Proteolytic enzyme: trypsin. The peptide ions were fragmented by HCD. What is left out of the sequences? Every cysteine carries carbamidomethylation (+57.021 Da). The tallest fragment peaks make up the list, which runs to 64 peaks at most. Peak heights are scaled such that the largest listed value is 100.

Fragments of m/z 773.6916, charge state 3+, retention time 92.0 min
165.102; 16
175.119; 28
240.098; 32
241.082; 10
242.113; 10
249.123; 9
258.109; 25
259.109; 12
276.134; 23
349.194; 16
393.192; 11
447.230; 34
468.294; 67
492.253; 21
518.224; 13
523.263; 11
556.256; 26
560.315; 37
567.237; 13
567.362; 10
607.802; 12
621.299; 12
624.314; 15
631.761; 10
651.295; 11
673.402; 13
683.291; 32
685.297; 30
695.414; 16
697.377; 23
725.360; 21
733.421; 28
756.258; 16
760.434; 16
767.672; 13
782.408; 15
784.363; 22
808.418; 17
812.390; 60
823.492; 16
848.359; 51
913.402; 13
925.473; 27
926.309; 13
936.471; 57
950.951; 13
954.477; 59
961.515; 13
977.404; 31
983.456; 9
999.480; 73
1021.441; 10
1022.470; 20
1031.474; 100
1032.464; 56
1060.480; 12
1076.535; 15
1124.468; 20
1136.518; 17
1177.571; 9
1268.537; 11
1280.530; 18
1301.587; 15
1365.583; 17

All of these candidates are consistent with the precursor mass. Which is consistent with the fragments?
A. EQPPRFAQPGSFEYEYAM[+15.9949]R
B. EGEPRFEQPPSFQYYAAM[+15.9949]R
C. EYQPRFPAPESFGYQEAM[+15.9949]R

Choose A, EQPPRFAQPGSFEYEYAM[+15.9949]R. For the b and y ions, the match counts are 13 for A, 2 for B and 3 for C.

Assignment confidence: 0.99
Peak labels:
175.119 y1
240.098 b2-H2O
241.082 b2-NH3
242.113 internal PGS
258.109 b2
393.192 y3
492.253 y4-CH4SO
518.224 internal PGSFE
556.256 y4
621.299 y5-CH4SO
651.295 y11-CH4SO++
683.291 y11++
685.297 y5
697.377 internal PPRFAQ
767.672 p-H2O+++
784.363 y6-CH4SO
808.418 b7-H2O
848.359 y6
913.402 y7-CH4SO
936.471 b8-H2O
954.477 b8
977.404 y7
999.480 y17-CH4SO++
1022.470 y17-H2O++
1031.474 y17++
1060.480 y8-CH4SO
1124.468 y8
1177.571 b11-H2O
1268.537 y10
1301.587 y11-CH4SO
1365.583 y11